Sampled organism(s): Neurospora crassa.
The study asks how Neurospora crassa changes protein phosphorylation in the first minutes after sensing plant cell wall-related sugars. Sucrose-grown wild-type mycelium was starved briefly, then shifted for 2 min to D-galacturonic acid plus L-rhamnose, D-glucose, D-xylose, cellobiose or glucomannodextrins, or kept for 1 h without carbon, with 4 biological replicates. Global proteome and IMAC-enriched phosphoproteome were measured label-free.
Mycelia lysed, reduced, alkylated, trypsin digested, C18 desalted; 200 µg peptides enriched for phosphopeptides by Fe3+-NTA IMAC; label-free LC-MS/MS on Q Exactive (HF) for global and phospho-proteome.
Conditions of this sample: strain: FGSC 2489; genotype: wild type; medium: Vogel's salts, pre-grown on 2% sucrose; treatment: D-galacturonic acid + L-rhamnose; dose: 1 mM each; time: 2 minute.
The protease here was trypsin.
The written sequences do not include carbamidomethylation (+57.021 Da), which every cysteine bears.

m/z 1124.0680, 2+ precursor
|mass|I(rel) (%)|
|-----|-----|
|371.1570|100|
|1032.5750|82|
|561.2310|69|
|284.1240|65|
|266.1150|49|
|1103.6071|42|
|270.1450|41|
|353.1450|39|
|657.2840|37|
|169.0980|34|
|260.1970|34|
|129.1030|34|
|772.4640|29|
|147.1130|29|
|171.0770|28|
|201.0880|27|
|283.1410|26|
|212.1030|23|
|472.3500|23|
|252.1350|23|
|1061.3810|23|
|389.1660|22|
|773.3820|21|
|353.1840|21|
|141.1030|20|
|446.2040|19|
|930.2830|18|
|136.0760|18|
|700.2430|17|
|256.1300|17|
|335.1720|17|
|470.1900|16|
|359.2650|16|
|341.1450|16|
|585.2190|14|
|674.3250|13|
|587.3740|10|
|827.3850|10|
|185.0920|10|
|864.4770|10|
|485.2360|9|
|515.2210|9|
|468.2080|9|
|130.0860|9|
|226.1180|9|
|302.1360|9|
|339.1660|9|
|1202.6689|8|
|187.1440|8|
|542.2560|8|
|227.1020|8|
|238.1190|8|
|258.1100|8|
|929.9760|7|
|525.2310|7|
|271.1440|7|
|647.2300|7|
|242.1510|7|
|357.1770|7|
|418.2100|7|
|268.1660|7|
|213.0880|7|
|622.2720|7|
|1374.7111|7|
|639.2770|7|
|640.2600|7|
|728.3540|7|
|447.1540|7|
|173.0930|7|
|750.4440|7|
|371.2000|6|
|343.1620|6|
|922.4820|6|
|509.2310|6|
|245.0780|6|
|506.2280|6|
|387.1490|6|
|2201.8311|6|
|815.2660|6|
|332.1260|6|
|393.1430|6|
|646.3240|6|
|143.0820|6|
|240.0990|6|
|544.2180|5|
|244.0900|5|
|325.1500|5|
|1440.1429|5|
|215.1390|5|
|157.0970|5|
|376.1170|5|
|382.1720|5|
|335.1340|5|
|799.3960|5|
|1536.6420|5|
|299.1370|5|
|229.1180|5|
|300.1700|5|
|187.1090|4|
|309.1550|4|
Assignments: y1 (147.1130), y2 (260.1970), y3 (359.2650), y4 (472.3500), y5 (587.3740), y6 (750.4440), y7 (864.4770), y9 (1032.5750), y10 (1103.6071), y11 (1202.6689), y13 (1374.7111), y18++ (929.9760), b2 (201.0880), b3 (302.1360), b4 (389.1660), y1-H2O (129.1030), y1-NH3 (130.0860), b3-H2O (284.1240), b4-H2O (371.1570), b5-H2O (468.2080), a2 (173.0930), internal SPA-H2O (238.1190), internal PAT-H2O (252.1350), internal SPA (256.1300), internal VAP (268.1660), internal PAT (270.1450), internal PAN (283.1410), internal GDVA (343.1620), internal TSPA (357.1770), internal NYD (393.1430), internal PANY (446.2040), internal PATTN (485.2360), internal NYDL (506.2280), internal PATTNG (542.2560), internal PANYD (561.2310), imm(Y) (136.0760)
ID: [Acetyl]-ASTSPATTNGDVAPANYDLVLK
ID confidence: 90%
Modifications: acetylation on the N-terminus; Error: +6.6 ppm; Bonds covered: 14 of 21; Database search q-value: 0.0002; Organism: Neurospora crassa; Observed mass: 2246.121 Da; Stretches of unproven order: A1-S2, P5-N9, G10-D11, P14-A15